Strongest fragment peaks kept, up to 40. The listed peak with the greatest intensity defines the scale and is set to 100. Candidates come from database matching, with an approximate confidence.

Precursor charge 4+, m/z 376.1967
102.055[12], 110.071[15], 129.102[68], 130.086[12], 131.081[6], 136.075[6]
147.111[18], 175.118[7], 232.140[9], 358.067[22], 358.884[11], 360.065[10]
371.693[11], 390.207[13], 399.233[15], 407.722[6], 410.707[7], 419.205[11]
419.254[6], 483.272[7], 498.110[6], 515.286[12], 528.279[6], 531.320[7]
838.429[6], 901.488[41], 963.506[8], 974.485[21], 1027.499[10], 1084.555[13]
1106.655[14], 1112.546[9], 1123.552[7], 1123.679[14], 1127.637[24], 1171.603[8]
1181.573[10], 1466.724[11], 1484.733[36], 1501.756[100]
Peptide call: RLEEHRYQSAGR [0.90]
Mods: none | Share of listed intensity explained: 40% | Cleavages seen: 5 of 11 | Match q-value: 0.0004 | Source protein: Choline/ethanolaminephosphotransferase 1 (CEPT1, Q9Y6K0)
Marked peaks: y1 175.118 | y2 232.140 | y4 390.207 | y8 974.485 | b3 399.233 | b4 528.279 | b8 1112.546 | y7-NH3^2 410.707 | b9-H2O 1181.573 | a8 1084.555 | p-H2O^4 371.693 | p 1501.756 | E immonium 102.055 | H immonium 110.071 | Y immonium 136.075

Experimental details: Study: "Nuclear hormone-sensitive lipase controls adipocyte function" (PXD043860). The sample under study is from Homo sapiens. Digestion protease: trypsin. Acquisition instrument: Q Exactive. Fragments with a clear isotope pattern were recalculated as singly charged ions.